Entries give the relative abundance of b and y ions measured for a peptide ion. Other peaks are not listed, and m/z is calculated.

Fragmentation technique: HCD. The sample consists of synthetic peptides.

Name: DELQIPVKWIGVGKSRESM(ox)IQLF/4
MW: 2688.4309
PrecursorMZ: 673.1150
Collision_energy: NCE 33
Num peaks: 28
166.086 100 y1
245.077 87 b2
279.170 30 y2
358.161 27 b3
407.229 2 y3
486.219 29 b4
599.304 13 b5
640.356 1 b11++
646.027 1 b17+++
656.340 2 y11++
667.348 1 y5
697.719 1 y18+++
718.401 2 b13++
724.049 8 b19+++
734.385 4 y13++
735.414 2 y19+++
761.744 6 b20+++
795.425 6 b7
804.430 8 b21+++
815.794 1 y21+++
923.520 2 b8
997.548 1 y17++
1012.052 2 b18++
1046.075 4 y18++
1085.570 5 b19++
1109.599 5 b9
1142.112 4 b20++
1206.141 2 b21++

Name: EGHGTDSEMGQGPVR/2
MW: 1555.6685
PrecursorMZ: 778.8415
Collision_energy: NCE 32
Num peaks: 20
175.119 14 y1
324.130 46 b3
371.240 7 y3
381.152 16 b4
428.262 20 y4
482.199 6 b5
556.320 4 y5
597.226 13 b6
613.342 20 y6
684.258 4 b7
685.810 100 y13++
714.320 17 y14++
744.382 24 y7
873.425 12 y8
944.341 5 b9
960.457 47 y9
1075.484 34 y10
1129.422 6 b11
1176.531 35 y11
1233.553 98 y12

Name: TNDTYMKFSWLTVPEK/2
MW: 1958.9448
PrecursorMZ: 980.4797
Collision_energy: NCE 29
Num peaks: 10
147.113 15 y1
216.098 6 b2
373.208 100 y3
432.173 8 b4
472.277 9 y4
1106.588 12 y9
1234.683 9 y10
1365.724 10 y11
1387.635 6 b11
1587.751 10 b13

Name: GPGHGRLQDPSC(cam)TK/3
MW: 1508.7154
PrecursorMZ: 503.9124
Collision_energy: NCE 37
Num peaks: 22
147.113 38 y1
155.081 32 b2
212.103 9 b3
248.160 24 y2
281.646 6 b6++
338.188 3 b7++
349.162 5 b4
402.217 6 b8++
408.191 18 y3
459.731 37 b9++
495.223 19 y4
508.257 6 b10++
551.773 14 b11++
552.777 4 y9++
581.288 32 y10++
592.276 100 y5
631.788 4 b12++
649.817 22 y11++
678.328 45 y12++
803.427 4 b8
918.454 11 b9
948.445 7 y8

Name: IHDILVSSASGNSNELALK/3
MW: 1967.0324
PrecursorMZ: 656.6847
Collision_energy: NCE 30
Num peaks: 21
147.113 58 y1
240.134 3 b4++
251.150 2 b2
260.197 52 y2
331.234 61 y3
366.177 16 b3
444.318 35 y4
444.743 8 y8++
473.254 3 y9++
479.261 17 b4
516.770 13 y10++
592.345 8 b5
641.325 6 b13++
687.404 46 y6
762.868 5 b15++
774.436 80 y7
888.479 65 y8
911.471 6 b18++
945.500 100 y9
1032.532 51 y10
1190.601 4 y12

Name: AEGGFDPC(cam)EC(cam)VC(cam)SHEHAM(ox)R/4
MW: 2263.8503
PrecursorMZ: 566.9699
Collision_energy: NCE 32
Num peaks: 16
175.119 26 y1
201.087 58 b2
393.191 9 y3
522.211 27 y8++
530.250 14 y4
563.551 100 y13+++
571.745 25 y9++
577.225 27 b6
601.894 11 y14+++
651.760 48 y10++
659.293 8 y5
716.282 47 y11++
796.297 54 y12++
844.823 93 y13++
902.337 13 y14++
1043.415 8 y8

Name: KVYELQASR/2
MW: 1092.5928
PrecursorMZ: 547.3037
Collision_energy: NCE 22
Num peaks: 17
175.119 5 y1
228.171 38 b2
262.151 5 y2
333.188 10 y3
391.234 7 b3
433.722 4 y7++
461.247 16 y4
483.256 3 y8++
520.277 8 b4
574.331 24 y5
633.361 6 b5
703.373 17 y6
761.419 3 b6
832.456 2 b7
866.437 100 y7
919.488 2 b8
965.505 50 y8

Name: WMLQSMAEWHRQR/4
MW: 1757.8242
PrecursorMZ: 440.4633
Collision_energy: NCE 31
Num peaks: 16
175.119 13 y1
298.672 4 y4++
303.178 4 y2
318.127 12 b2
328.170 2 y7+++
391.712 19 y5++
431.211 7 b3
456.233 19 y6++
491.752 100 y7++
557.272 23 y8++
559.270 3 b4
600.788 33 y9++
646.302 3 b5
664.817 7 y10++
721.359 3 y11++
782.417 4 y5

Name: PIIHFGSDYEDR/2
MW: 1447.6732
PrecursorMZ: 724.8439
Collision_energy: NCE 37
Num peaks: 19
175.119 58 y1
211.144 76 b2
290.146 30 y2
324.228 11 b3
419.188 2 y3
434.222 2 b8++
461.287 10 b4
563.233 33 y9++
582.252 51 y4
608.355 2 b5
619.775 3 y10++
697.279 6 y5
784.311 7 y6
841.332 73 y7
867.436 2 b8
988.401 100 y8
1125.460 50 y9
1238.544 17 y10
1351.628 3 y11